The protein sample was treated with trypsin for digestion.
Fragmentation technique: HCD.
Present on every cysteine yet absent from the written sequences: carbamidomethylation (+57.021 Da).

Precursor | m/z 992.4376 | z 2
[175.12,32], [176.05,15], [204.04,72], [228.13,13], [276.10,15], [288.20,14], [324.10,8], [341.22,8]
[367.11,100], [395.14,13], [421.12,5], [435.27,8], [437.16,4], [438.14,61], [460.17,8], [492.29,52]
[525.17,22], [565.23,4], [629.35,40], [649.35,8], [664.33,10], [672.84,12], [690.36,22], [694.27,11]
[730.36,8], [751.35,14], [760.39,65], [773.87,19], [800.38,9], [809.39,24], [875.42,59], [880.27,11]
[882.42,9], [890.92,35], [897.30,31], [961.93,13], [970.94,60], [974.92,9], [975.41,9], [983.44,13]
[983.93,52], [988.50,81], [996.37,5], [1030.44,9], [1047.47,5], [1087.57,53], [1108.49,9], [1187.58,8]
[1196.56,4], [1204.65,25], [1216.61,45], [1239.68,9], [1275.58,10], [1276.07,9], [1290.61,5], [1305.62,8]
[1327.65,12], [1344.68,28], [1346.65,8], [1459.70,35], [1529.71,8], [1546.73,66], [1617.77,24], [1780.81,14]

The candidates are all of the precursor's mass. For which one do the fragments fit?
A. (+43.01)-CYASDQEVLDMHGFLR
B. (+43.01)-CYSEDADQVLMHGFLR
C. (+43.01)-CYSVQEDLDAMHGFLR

Option A.

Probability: 0.99
Annotation:
y1 +R: 175.12
y2 +L: 288.20
y3 +F: 435.27
y4 +G: 492.29
y5 +H: 629.35
y6 +M: 760.39
y7 +D: 875.42
y8 +L: 988.50
y9 +V: 1087.57
y10 +E: 1216.61
y11 +Q: 1344.68
y11^2+: 672.84
y12 +D: 1459.70
y12^2+: 730.36
y13 +S: 1546.73
y13^2+: 773.87
y14 +A: 1617.77
y14^2+: 809.39
y15^2+ +Y: 890.92
b1 +(+43.01)-C: 204.04
b2 +Y: 367.11
b3 +A: 438.14
b4 +S: 525.17
b7 +DQE: 897.30
b8 +V: 996.37
y11-NH3: 1327.65
y11-NH3^2+: 664.33
y13-NH3: 1529.71
y14-H2O^2+: 800.38
b7-NH3: 880.27
a1: 176.05
prec-H2O^2+: 983.44
prec-NH3^2+: 983.93
int YASD: 437.16
int SDQE: 460.17